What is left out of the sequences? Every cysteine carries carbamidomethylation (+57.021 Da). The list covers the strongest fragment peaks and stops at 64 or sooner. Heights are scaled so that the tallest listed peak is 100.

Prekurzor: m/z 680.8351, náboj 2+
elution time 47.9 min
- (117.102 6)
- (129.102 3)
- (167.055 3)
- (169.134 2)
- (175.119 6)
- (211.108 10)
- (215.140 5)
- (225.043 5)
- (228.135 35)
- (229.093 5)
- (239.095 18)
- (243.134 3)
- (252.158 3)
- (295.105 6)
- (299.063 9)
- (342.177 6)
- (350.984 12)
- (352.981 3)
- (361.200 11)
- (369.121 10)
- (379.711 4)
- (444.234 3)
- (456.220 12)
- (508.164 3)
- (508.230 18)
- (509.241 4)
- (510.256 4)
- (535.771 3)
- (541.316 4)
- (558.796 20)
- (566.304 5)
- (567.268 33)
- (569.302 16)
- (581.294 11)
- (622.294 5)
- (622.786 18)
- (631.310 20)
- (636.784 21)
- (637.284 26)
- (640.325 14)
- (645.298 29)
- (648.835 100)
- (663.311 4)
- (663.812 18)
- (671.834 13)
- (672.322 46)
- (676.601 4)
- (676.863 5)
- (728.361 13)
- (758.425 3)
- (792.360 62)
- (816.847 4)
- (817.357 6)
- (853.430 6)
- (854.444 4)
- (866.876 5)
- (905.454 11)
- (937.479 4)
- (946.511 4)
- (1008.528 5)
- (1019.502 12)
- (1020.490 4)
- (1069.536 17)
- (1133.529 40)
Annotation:
175.119: y1
211.108: b2-NH3
228.135: b2
229.093: internal NN
342.177: b3
361.200: y2
444.234: y3-CH4SO
456.220: b4
508.230: y3
510.256: y7²⁺
567.268: y8²⁺
569.302: b5
581.294: y4-CH4SO
622.786: y9-NH3²⁺
631.310: y9²⁺
645.298: y4
648.835: prec-CH4SO²⁺
671.834: prec-H2O²⁺
672.322: prec-NH3²⁺
728.361: y5-CH4SO
792.360: y5
853.430: b7
905.454: y6
1019.502: y7
1069.536: y8-CH4SO
1133.529: y8
Matches: {"VQNNIFHM(ox)WR": "99%"}
PTMs: oxidation on M8; Error: +3.7 ppm; Matched intensity: 68%; Protein match: Transmembrane emp24 domain-containing protein 6 (TMED6, Q8WW62); Observed mass: 1359.656 Da; Order not fixed by the main ion series: none

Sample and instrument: The biological material was derived from Homo sapiens. Proteins were proteolysed with trypsin. Frag. method: HCD.